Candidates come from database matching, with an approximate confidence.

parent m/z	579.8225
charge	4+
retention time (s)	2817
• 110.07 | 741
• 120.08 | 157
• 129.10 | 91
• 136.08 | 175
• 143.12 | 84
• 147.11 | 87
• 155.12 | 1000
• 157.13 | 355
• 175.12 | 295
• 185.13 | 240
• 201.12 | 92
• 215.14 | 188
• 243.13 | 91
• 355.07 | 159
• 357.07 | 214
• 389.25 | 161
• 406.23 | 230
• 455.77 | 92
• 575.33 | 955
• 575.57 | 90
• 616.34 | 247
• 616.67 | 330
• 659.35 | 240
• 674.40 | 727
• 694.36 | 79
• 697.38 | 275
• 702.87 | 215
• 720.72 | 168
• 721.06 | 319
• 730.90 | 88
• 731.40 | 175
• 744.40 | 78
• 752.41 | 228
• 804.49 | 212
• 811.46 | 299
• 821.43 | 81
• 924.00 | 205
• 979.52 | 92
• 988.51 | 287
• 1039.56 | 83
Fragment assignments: {"y1": 175.12, "y3": 389.25, "y4": 575.33, "y5": 674.40, "y6": 811.46, "y6++": 406.23, "y7++": 455.77, "y8": 1039.56, "y12++": 730.90, "y15++": 924.00, "y15+++": 616.34, "y16++": 988.51, "y16+++": 659.35, "y18+++": 720.72, "y16-H2O++": 979.52, "b13-H2O++": 744.40, "a1": 129.10, "p-NH3++++": 575.57, "internal-AL-CO": 157.13, "internal-AL": 185.13, "internal-TI": 215.14, "internal-LE": 243.13, "immonium H": 110.07, "y15+++ isotope": 616.67, "y18+++ isotope": 721.06}
Match: [+43.0058]-IALETERPPQVEVHVWTIR
Probability correct: 0.90
Alternative assignments: none in contention
Modifications: carbamylation on the N-terminus
Calculated monoisotopic mass: 2315.2386 Da
Precursor error: +9.6 ppm
Share of listed intensity explained: 67%
Taxon: Homo sapiens
Order not fixed by the main ion series: A2-L3, T5-R7, P8-V11, T17-I18

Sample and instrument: The sample under study is from Homo sapiens. Cleavage enzyme: trypsin. Dissociation method: HCD.